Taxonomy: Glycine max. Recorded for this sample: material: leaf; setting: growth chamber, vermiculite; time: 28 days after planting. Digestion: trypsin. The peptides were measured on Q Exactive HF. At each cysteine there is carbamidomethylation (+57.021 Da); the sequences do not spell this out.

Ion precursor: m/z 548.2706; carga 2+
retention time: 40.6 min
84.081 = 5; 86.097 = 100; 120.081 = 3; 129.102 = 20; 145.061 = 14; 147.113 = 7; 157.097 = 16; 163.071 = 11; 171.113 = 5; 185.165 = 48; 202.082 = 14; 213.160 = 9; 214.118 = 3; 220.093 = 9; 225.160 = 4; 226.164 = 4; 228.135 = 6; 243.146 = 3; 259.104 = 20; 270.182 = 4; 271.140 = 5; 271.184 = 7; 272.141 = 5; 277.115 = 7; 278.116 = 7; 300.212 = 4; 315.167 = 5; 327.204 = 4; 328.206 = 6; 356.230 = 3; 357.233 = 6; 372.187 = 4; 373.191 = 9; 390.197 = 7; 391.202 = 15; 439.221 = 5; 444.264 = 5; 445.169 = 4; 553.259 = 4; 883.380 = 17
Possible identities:
#1 LVSNENYEK (very strong)
Modified residues: none | Molecular formula: C47H74N12O18 | Monoisotopic mass: 1094.5244 Da | Share of listed intensity explained: 55% | Protein: Malic enzyme (LOC100796117, I1J4J6) | Protein positions: 526-534 | Organism: Glycine max | Observed mass: 1094.527 Da | Order not fixed by the main ion series: L1-V2, S3-E5, Y7-E8
Fragment annotation: 147.113 is y1, 439.221 is y3, 553.259 is y4, 883.380 is y7, 213.160 is b2, 129.102 is y1-H2O, 185.165 is a2, 202.082 is int(SN), 278.116 is int(NY), 445.169 is int(SNEN), 84.081 is K-NH3 immonium, 86.097 is L/I immonium